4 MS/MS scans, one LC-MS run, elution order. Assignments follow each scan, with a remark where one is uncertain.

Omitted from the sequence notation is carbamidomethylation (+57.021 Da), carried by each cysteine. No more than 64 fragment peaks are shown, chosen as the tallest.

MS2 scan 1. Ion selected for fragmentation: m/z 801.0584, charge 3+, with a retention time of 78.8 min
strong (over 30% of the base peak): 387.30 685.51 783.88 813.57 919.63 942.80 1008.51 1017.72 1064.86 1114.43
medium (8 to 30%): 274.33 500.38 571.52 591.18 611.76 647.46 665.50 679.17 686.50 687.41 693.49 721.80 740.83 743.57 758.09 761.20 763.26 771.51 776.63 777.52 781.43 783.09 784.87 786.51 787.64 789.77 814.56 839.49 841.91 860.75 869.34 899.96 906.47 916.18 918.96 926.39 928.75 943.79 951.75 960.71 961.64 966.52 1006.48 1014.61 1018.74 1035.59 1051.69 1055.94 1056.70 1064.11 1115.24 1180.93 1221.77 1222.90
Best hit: NCDQFEKLGEYGFQNALIVR
P(correct): 99%
Theoretical neutral mass: 2400.1532 Da
Share of listed intensity explained: 46%
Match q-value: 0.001
Order not fixed by the main ion series: N1-C2, D3-Q4, E6-L8, G9-E10
Annotated peaks:
m/z 274.33: y(2)
m/z 387.30: y(3)
m/z 500.38: y(4)
m/z 571.52: y(5)
m/z 591.18: y(10)²⁺
m/z 685.51: y(6)
m/z 686.50: y(6) 13C
m/z 813.57: y(7)
m/z 814.56: y(7) 13C
m/z 869.34: y(15)²⁺
m/z 916.18: b(15)²⁺
m/z 942.80: y(16)²⁺
m/z 951.75: b(16)²⁺
m/z 960.71: y(8)
m/z 961.64: y(8) 13C
m/z 1017.72: y(9)
m/z 1018.74: y(9) 13C
m/z 1035.59: b(8)
m/z 1064.11: y(18)²⁺
m/z 1064.86: b(18)²⁺
m/z 1114.43: b(19)²⁺

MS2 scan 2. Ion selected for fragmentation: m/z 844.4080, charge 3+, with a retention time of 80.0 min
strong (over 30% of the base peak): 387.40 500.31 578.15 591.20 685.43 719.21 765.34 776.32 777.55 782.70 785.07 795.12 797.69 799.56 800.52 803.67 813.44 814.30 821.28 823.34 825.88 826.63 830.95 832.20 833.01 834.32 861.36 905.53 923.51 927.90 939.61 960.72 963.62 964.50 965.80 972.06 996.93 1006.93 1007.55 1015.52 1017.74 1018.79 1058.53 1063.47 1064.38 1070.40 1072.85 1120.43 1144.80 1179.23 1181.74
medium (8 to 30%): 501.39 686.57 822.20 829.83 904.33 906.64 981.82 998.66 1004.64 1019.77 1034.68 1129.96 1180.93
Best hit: QNCDQ(deam)FEKLGEYGFQNALIVR picked at isotope +1
P(correct): 65%
Next best: Q(deam)NCDQFEKLGEYGFQNALIVR picked at isotope +1 (20%); other (15%)
Annotated peaks, taking the likeliest candidate:
m/z 387.40: y(3)
m/z 500.31: y(4)
m/z 591.20: y(10)²⁺
m/z 685.43: y(6)
m/z 686.57: y(6) 13C
m/z 813.44: y(7)
m/z 923.51: b(15)²⁺ or b(7)
m/z 960.72: y(8)
m/z 1006.93: y(17)²⁺ or b(17)-H2O²⁺
m/z 1017.74: y(9)
m/z 1018.79: y(9) 13C
m/z 1072.85: b(18)²⁺
m/z 1144.80: y(19)²⁺
m/z 1180.93: y(10)

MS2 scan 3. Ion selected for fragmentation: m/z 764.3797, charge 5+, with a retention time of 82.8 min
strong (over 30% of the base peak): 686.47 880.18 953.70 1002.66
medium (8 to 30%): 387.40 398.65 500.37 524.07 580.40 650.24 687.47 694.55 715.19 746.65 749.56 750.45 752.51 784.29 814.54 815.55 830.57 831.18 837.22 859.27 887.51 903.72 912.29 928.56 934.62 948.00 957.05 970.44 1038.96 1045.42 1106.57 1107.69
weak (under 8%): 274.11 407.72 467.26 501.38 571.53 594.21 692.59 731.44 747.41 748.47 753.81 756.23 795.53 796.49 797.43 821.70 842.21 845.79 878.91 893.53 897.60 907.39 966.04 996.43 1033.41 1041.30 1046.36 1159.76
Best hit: HLVDEPQNLIKQN(deam)CDQFEKLGEYGFQN(deam)ALIVR
P(correct): 35%
Next best: HLVDEPQNLIKQ(deam)NCDQFEKLGEYGFQN(deam)ALIVR (30%); HLVDEPQNLIKQNCDQ(deam)FEKLGEYGFQN(deam)ALIVR (5%); other (30%)
The site of the modification is ambiguous.
Annotated peaks, taking the likeliest candidate:
m/z 274.11: y(2)
m/z 387.40: y(3)
m/z 467.26: b(8)²⁺
m/z 500.37: y(4)
m/z 501.38: y(4) 13C
m/z 524.07: b(9)²⁺
m/z 571.53: y(5)
m/z 580.40: b(10)²⁺
m/z 594.21: b(5)
m/z 686.47: y(6)
m/z 687.47: y(6) 13C
m/z 694.55: b(17)³⁺
m/z 814.54: y(7)
m/z 815.55: y(7) 13C
m/z 880.18: b(22)³⁺
m/z 887.51: y(22)³⁺
m/z 903.72: b(15)²⁺
m/z 1041.30: b(17)²⁺
m/z 1159.76: b(10)

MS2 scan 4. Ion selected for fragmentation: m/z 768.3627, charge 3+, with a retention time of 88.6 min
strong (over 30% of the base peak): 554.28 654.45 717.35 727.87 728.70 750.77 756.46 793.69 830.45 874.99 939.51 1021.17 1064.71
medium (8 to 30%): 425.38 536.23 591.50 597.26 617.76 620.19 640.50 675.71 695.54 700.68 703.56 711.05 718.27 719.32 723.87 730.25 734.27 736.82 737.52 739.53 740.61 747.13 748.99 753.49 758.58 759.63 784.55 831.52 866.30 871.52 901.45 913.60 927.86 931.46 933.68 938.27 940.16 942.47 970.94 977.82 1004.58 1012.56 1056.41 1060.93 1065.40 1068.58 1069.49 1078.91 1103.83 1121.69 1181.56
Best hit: N(deam)YQEAKDAFLGSFLYEYSR picked at isotope +1
P(correct): 85%
Next best: NYQ(deam)EAKDAFLGSFLYEYSR picked at isotope +1 (5%)
Theoretical neutral mass: 2301.0590 Da
Share of listed intensity explained: 49%
Order not fixed by the main ion series: N1-E4, A5-F9, G11-F13
Annotated peaks, taking the likeliest candidate:
m/z 425.38: y(3)
m/z 536.23: b(4)
m/z 554.28: y(4)
m/z 591.50: b(10)²⁺
m/z 617.76: y(10)²⁺
m/z 654.45: b(12)-H2O²⁺
m/z 717.35: y(5)
m/z 718.27: y(5) 13C
m/z 727.87: b(13)-H2O²⁺
m/z 736.82: b(13)²⁺
m/z 784.55: y(13)²⁺ or b(14)-H2O²⁺
m/z 793.69: b(14)²⁺
m/z 830.45: y(6)
m/z 831.52: y(6) 13C
m/z 874.99: b(15)²⁺
m/z 939.51: b(16)²⁺
m/z 1021.17: b(17)²⁺
m/z 1064.71: b(18)²⁺
m/z 1068.58: b(9)
m/z 1069.49: b(9) 13C
m/z 1181.56: b(10)

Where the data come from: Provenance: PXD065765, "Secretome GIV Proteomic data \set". Sample origin: Grouper iridovirus. Three biological replicates of infected-cell supernatant were analysed; no uninfected control runs are included. The protease used was trypsin. Which instrument and fragmentation? LTQ Orbitrap Velos and CID. Low-resolution MS/MS; allow 0.5 m/z on fragment masses.